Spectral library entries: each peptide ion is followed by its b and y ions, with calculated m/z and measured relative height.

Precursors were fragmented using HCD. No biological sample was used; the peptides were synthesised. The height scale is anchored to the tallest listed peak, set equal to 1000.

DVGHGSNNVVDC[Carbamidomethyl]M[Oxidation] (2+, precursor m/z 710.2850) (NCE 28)
(166.053 612) = y1
(215.103 19) = b2
(326.084 328) = y2
(391.165 31) = b8(2+)
(409.183 98) = b4
(440.699 52) = b9(2+)
(441.111 844) = y3
(466.204 48) = b5
(490.233 18) = b10(2+)
(540.179 521) = y4
(553.237 57) = b6
(639.248 31) = y5
(667.279 80) = b7
(781.322 289) = b8
(880.391 868) = b9
(979.459 1000) = b10
(1094.486 103) = b11
(1205.467 26) = y11
(1254.517 162) = b12

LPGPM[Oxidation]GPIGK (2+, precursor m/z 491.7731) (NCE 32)
(147.113 79) = y1
(204.134 122) = y2
(211.144 58) = b2
(268.166 24) = b3
(317.218 8) = y3
(358.194 56) = y7(2+)
(386.705 47) = y8(2+)
(435.231 1000) = y9(2+)
(471.293 35) = y5
(512.254 29) = b5
(569.275 26) = b6
(618.328 22) = y6
(666.328 52) = b7
(772.402 161) = y8
(779.412 29) = b8
(836.433 21) = b9
(869.455 76) = y9

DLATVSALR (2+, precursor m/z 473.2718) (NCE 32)
(175.119 187) = y1
(229.118 609) = b2
(288.203 44) = y2
(300.155 122) = b3
(359.240 69) = y3
(401.203 39) = b4
(446.272 594) = y4
(545.341 484) = y5
(646.388 785) = y6
(717.425 1000) = y7

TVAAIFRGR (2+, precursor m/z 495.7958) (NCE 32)
(175.119 287) = y1
(201.123 1000) = b2
(232.140 173) = y2
(268.159 30) = y4(2+)
(272.160 508) = b3
(324.701 72) = y5(2+)
(343.198 293) = b4
(360.219 155) = y6(2+)
(388.242 56) = y3
(395.738 793) = y7(2+)
(445.272 416) = y8(2+)
(535.310 275) = y4
(603.350 11) = b6
(648.394 255) = y5
(719.431 336) = y6
(759.451 109) = b7
(790.468 998) = y7
(816.473 90) = b8
(889.537 69) = y8

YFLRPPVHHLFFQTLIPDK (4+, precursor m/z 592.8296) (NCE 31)
(147.113 121) = y1
(180.100 14) = y3(2+)
(236.642 14) = y4(2+)
(262.140 123) = y2
(290.666 4) = b4(2+)
(311.139 46) = b2
(339.192 18) = b5(2+)
(359.193 1000) = y3
(420.905 12) = b10(3+)
(424.223 4) = b3
(469.928 14) = b11(3+)
(472.277 273) = y4
(505.782 28) = b8(2+)
(518.950 6) = b12(3+)
(561.637 21) = b13(3+)
(574.312 273) = b9(2+)
(580.324 62) = b4
(585.361 93) = y5
(595.319 12) = b14(3+)
(630.854 275) = b10(2+)
(677.377 11) = b5
(686.408 168) = y6
(686.726 15) = y17(3+)
(704.388 331) = b11(2+)
(735.749 17) = y18(3+)
(777.922 184) = b12(2+)
(814.467 18) = y7
(841.951 141) = b13(2+)
(873.498 56) = b7
(892.475 43) = b14(2+)
(949.017 12) = b15(2+)
(1010.557 126) = b8
(1108.604 7) = y9
(1147.616 14) = b9

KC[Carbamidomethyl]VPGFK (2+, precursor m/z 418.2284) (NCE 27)
(147.113 319) = y1
(243.131 6) = b4(2+)
(289.133 76) = b2
(294.181 113) = y2
(351.203 70) = y3
(354.181 7) = y6(2+)
(388.201 153) = b3
(448.255 1000) = y4
(485.254 8) = b4
(542.276 129) = b5
(547.324 280) = y5
(689.344 130) = b6
(707.354 516) = y6

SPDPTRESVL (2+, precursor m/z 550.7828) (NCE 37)
(132.102 99) = y1
(185.092 252) = b2
(231.170 29) = y2
(300.119 153) = b3
(392.185 53) = b7(2+)
(401.227 39) = y7(2+)
(435.701 23) = b8(2+)
(507.267 18) = y9(2+)
(603.346 21) = y5
(704.394 74) = y6
(801.446 1000) = y7
(870.395 107) = b8
(916.473 228) = y8
(969.464 24) = b9
(1013.526 15) = y9

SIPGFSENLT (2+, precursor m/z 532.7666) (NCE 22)
(120.066 683) = y1
(201.123 603) = b2
(502.266 243) = b5
(832.384 390) = b8
(864.410 1000) = y8
(945.468 234) = b9

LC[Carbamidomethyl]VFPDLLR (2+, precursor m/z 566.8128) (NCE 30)
(175.119 66) = y1
(274.122 529) = b2
(288.203 12) = y2
(307.187 29) = y5(2+)
(373.190 166) = b3
(380.721 15) = y6(2+)
(401.287 102) = y3
(510.271 62) = y8(2+)
(516.314 32) = y4
(613.367 678) = y5
(760.435 692) = y6
(859.504 1000) = y7
(1019.534 76) = y8